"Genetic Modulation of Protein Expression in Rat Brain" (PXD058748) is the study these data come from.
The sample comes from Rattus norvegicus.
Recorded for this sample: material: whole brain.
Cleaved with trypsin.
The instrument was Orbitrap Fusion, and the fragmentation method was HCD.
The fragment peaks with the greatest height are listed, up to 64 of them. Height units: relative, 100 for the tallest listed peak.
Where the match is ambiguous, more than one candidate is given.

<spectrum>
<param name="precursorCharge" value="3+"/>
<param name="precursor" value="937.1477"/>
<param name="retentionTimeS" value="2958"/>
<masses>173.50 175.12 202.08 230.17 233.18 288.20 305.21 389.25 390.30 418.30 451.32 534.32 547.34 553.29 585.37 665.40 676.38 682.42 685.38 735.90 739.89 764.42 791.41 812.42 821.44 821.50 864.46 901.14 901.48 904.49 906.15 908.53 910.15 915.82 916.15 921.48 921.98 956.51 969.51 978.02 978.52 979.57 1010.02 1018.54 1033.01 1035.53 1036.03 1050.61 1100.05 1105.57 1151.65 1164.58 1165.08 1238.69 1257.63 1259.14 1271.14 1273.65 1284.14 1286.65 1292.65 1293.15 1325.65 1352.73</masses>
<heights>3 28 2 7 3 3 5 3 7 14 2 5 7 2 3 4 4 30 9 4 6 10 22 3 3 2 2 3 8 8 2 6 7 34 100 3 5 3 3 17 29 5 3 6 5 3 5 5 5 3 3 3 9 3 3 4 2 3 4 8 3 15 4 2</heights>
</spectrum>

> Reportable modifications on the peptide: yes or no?
Yes, it is modified: a TMTpro tag on the N-terminus and oxidation on M9.

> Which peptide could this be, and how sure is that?
1) [TMTpro]-LEEDINSSM[Oxidation]TNSTAASRPPVTLR (confidence 99%)

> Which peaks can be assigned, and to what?
precursor-CH4SO 3+ isotope 916.15
precursor-CH4SO 3+ 915.82
y6 682.42
y19-CH4SO 2+ isotope 978.52
y1 175.12
b4 791.41
y19-CH4SO 2+ 978.02
b1 418.30
y13 2+ 685.38
b5 904.49
b2 547.34
a1 390.30
y8-NH3 908.53
b6 1018.54
y10-NH3 1050.61
intact tag 305.21
y10 2+ 534.32
y9-NH3 979.57
y6-NH3 665.40
b3 676.38
y14 2+ 735.90
y2 288.20
y19 2+ 1010.02
y3 389.25
y5 585.37
y11-NH3 1151.65
y12-NH3 1238.69
b7 1105.57
y13-NH3 1352.73
y7-NH3 821.50

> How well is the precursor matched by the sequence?
Calculated m/z: 937.1489; error: -1.3 ppm.

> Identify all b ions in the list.
b1, b2, b3, b4, b5, b6 and b7.

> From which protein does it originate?
Poly(rC) binding protein 1 (Pcbp1, A0A8I6AH91), residues 79 to 101.

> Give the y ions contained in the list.
y1, y2, y3, y5, y6, y10, y13, y14 and y19.